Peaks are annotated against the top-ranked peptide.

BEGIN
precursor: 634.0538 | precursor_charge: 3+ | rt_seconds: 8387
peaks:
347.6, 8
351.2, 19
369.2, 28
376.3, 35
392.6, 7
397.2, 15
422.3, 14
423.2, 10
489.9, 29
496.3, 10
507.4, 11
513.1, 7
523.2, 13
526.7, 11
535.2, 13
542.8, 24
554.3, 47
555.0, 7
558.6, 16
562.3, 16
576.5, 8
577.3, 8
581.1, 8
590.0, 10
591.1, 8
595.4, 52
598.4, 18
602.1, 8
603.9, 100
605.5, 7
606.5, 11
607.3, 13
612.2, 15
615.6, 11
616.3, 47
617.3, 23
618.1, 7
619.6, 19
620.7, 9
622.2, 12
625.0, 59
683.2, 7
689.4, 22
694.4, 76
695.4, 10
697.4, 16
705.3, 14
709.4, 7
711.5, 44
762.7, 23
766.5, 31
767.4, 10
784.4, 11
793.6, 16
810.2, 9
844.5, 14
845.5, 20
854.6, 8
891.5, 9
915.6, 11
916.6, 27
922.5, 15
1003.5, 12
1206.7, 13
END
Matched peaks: [(369.2, "y3 +PPR"), (694.4, "y6 +PDL"), (793.6, "y7 +V"), (397.2, "y7^2"), (922.5, "y8 +E"), (595.4, "y11^2 +PGI"), (598.4, "b4"), (711.5, "b5 +L"), (489.9, "b8^2 +PGI"), (554.3, "b9^2 +E"), (1206.7, "b10 +V"), (603.9, "b10^2"), (766.5, "b13^2 +PDL"), (351.2, "y3-H2O"), (854.6, "b15-H2O^2"), (695.4, "y6+i")]
Plausible peptides:
1. [TMT6plex]-GVVLLPGIEVPDLPPR | fairly confident, 90%
Modifications: a TMT 6/10/11-plex tag on the N-terminus | Calculated mass: 1899.1396 Da | Matched intensity: 43% | Backbone bonds with an ion: 6 of 15 | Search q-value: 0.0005 | Protein: Cyanocobalamin reductase / alkylcobalamin dealkylase (MMACHC, Q9Y4U1) | Observed mass: 1899.140 Da

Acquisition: The analysed material came from Homo sapiens. Sample conditions: fraction: 17. The protease used was trypsin. Run on Orbitrap Fusion Lumos, fragmented with CID. Fragment m/z values are accurate only to about 0.5.